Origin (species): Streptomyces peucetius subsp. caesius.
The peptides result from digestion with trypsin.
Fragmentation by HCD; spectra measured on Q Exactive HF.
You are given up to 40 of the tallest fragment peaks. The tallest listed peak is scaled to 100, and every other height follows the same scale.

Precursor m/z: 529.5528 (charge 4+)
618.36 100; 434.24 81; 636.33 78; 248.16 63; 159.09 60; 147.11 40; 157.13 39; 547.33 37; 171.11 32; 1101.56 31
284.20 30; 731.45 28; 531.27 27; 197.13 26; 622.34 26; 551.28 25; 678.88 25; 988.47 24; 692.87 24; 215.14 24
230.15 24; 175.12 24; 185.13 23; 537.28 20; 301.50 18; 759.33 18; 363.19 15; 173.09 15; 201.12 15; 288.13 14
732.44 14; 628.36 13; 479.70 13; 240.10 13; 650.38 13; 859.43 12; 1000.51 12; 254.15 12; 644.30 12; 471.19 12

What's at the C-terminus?
Residue: lysine (K).

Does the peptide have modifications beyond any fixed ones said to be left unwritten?
The answer is no.

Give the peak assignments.
147.11 y1+ +K, 248.16 y2+ +T, 434.24 y3+ +W, 547.33 y4+ +I, 618.36 y5+ +A, 731.45 y6+ +I, 171.11 b2+ +GL, 284.20 b3+ +I, 636.33 b11++, 692.87 b12++ +L, 230.15 y2-H2O+, 157.13 IA-CO internal, 185.13 IA internal, 197.13 IT-H2O internal, 215.14 IT internal, 288.13 WT internal, 159.09 immonium W

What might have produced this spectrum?
GLITKDERTQELIAIWTK
Estimated probability: 99%

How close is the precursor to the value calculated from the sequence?
The error is +4.0 ppm, given a calculated m/z of 529.5507.

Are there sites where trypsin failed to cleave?
2 (after K5 and R8).